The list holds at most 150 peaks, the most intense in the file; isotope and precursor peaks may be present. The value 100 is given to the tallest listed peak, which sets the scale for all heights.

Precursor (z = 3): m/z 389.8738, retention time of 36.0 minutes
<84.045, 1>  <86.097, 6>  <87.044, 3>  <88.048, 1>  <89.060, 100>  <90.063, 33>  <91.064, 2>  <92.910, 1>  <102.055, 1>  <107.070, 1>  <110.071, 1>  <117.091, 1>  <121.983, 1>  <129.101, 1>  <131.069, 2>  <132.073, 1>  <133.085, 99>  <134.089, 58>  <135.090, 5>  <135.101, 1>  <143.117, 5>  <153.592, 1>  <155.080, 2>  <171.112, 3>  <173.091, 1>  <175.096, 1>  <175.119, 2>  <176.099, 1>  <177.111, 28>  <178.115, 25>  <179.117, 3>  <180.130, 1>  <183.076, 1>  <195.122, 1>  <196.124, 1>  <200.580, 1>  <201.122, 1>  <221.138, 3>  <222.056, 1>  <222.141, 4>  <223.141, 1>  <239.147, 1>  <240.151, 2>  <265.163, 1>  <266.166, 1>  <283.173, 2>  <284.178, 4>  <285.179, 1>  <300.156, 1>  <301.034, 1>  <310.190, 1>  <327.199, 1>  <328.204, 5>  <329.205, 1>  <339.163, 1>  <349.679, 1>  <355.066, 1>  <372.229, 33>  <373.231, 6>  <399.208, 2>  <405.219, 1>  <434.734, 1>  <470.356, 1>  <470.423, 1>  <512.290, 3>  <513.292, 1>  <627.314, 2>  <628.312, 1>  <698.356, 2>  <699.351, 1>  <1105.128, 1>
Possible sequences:
- EAVGLADLSHR (prob. 90%)
Modified residues: none
Elemental formula: C49H82N16O17
Calculated monoisotopic mass: 1166.6044 Da
Error: -4.1 ppm
Share of listed intensity explained: 6%
Bonds covered: 6 of 10
Protein match: Putative Aminomethyltransferase, glycine cleavage system T protein (NITMOv2_0944, A0A0K2G8U3)
Residues: 55-65
Species: Nitrospira moscoviensis
Order not shown by the fragments: E1-V3, G4-L5, S9-H10
Annotation: 86.097 immonium L/I, 512.290 y4, 175.119 y1, 698.356 y6, 399.208 y3, 627.314 y5, 173.091 a2, 183.076 b2-H2O, 102.055 a1, 434.734 y8++, 339.163 b4-H2O, 110.071 immonium H, 628.312 y5 isotope, 84.045 immonium E-H2O, 513.292 y4 isotope, 300.156 b3, 349.679 y6++

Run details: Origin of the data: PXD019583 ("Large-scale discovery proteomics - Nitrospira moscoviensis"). The sample was taken from Nitrospira moscoviensis. The sample: run type: fraction series; strain: M-1; genome: NZ_CP011801.1; material: cells; medium: NOB mineral salts medium with nitrite; setting: membrane bioreactor, steady state; extract: soluble protein fraction, high pH reversed-phase fractionated; fraction: high pH fraction 3. The peptides result from digestion with trypsin. Instrument | Q Exactive.